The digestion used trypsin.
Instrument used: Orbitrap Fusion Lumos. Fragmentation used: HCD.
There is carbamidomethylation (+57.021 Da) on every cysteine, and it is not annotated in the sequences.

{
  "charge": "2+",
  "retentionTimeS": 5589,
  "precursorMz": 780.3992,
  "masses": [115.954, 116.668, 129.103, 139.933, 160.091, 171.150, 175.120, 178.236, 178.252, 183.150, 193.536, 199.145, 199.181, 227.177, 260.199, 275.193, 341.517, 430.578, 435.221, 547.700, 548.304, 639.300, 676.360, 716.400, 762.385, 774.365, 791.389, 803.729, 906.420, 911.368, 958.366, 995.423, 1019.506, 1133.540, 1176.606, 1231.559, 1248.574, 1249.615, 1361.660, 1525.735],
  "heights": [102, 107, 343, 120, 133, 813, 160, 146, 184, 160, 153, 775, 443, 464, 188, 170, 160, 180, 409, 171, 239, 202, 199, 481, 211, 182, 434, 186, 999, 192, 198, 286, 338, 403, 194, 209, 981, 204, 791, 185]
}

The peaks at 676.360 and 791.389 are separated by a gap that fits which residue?
Subtraction gives 115.029, which matches the residue mass of aspartate (D) (115.027).

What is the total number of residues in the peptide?
Residue count: 14.

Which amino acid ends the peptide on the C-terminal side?
Lysine (K).

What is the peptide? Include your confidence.
1. VVIDNIDDQLNSSK	confident

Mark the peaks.
y1-H2O 129.10, a2 171.15, b2 199.15, y4 435.22, y5 548.30, y6 676.36, y7-NH3 774.37, y7 791.39, y8 906.42, y9 1019.51, y10 1133.54, y11-NH3 1231.56, y11 1248.57, y12 1361.66

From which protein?
Ground-like domain-containing protein (grl-7, O18015), residues 290 to 303.

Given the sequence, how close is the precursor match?
A theoretical m/z of 780.3992 puts the error at 0.0 ppm.

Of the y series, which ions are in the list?
y4, y5, y6, y7, y8, y9, y10, y11 and y12.